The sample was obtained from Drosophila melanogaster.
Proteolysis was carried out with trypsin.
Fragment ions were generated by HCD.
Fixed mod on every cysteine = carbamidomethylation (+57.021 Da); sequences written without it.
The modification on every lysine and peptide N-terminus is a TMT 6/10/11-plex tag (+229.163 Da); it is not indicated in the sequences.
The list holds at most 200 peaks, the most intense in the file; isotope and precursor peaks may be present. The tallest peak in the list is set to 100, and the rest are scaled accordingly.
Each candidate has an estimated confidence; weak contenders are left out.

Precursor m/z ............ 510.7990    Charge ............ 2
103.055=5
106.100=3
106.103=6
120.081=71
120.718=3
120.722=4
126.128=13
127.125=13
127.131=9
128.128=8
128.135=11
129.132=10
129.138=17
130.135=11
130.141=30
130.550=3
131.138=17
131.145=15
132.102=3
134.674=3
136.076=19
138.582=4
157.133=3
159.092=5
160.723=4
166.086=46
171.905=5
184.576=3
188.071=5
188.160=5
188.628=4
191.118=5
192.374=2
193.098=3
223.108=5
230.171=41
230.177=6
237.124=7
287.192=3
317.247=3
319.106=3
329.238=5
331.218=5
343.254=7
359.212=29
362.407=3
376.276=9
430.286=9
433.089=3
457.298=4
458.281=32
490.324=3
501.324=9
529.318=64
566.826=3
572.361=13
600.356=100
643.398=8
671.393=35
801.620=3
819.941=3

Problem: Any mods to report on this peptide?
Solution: Negative.

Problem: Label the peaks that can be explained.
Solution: 166.086 (y1 +F), 237.124 (y2 +A), 359.212 (b1 +E), 458.281 (b2 +V), 529.318 (b3 +A), 600.356 (b4 +A), 671.393 (b5 +A), 331.218 (a1), 430.286 (a2), 501.324 (a3), 572.361 (a4), 643.398 (a5), 120.081 (imm(F)), 230.171 (tag ion), 126.128 (reporter), 127.125 (reporter), 127.131 (reporter), 128.128 (reporter), 128.135 (reporter), 129.132 (reporter), 129.138 (reporter), 130.135 (reporter), 130.141 (reporter), 131.138 (reporter), 131.145 (reporter)

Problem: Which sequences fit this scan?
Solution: EVAAAIAF
ID confidence: 99%

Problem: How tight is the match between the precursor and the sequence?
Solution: Theoretical m/z 510.8000; mass error -1.9 ppm.